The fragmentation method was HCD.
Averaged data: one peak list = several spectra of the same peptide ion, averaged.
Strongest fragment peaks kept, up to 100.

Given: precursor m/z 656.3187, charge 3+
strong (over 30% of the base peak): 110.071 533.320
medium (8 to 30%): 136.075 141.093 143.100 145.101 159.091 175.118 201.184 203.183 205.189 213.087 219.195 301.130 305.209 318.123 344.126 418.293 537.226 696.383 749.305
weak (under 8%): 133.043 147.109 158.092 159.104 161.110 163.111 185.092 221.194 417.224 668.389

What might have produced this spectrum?
#1 [+304.2054]-IDYHSNAIPDMAC[+57.0215]R [99%]

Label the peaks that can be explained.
[(110.071, "imm(H)"), (133.043, "imm(C(cam))"), (136.075, "imm(Y)"), (158.092, "y1-17"), (175.118, "y1"), (185.092, "int(PD-28)"), (213.087, "int(PD)"), (301.130, "int(YH)"), (305.209, "cleaved tag"), (318.123, "y2-17"), (344.126, "int(PDM)"), (417.224, "b4(2+)"), (418.293, "b1"), (533.320, "b2"), (537.226, "y4"), (668.389, "a3"), (696.383, "b3"), (749.305, "y6")]

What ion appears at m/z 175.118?
m/z 175.118 is identified as y1, representing the last residue (R), charge 1+.

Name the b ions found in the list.
b1, b2, b3 and b4.

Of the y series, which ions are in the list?
y1, y4 and y6.